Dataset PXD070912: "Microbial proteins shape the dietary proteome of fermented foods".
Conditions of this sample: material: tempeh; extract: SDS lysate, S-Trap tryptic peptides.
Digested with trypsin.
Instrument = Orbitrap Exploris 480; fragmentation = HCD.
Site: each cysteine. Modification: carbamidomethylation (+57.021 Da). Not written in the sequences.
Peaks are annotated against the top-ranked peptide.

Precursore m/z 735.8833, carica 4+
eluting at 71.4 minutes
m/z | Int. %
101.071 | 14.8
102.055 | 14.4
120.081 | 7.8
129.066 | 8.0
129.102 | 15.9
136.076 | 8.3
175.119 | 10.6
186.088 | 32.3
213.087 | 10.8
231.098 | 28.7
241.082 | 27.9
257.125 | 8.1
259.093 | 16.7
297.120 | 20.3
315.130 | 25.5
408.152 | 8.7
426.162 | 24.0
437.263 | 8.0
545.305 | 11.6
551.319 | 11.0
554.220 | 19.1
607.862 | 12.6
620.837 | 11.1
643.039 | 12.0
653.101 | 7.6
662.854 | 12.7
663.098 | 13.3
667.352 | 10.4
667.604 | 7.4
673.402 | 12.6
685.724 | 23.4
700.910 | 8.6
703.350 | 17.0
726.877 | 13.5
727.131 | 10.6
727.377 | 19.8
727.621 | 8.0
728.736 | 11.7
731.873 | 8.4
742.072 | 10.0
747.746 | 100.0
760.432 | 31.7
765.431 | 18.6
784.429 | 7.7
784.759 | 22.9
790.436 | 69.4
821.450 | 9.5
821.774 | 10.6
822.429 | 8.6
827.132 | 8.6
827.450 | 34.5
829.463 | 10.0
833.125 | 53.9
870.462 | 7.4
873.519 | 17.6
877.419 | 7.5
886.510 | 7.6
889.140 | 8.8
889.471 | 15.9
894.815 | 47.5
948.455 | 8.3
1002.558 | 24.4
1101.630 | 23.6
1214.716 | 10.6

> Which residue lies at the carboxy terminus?
Arginine, i.e. R.

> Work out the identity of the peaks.
175.119 (y1), 545.305 (y4), 673.402 (y5), 760.432 (y6), 873.519 (y7), 437.263 (y7(2+)), 1002.558 (y8), 1101.630 (y9), 551.319 (y9(2+)), 1214.716 (y10), 607.862 (y10(2+)), 700.910 (y12(2+)), 765.431 (y13(2+)), 829.463 (y14(2+)), 643.039 (y16(3+)), 685.724 (y17(3+)), 728.736 (y18(3+)), 747.746 (y19(3+)), 790.436 (y20(3+)), 833.125 (y21(3+)), 894.815 (y23(3+)), 259.093 (b2), 241.082 (b2-18), 426.162 (b4-18), 554.220 (b5-18), 102.055 (a1), 231.098 (a2), 186.088 (internal GQ), 257.125 (internal QQ), 297.120 (internal EGQ-18), 315.130 (internal EGQ), 101.071 (immonium Q)

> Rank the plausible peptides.
EEGQQQGEQRLQESVIVEISKEQIR, 99%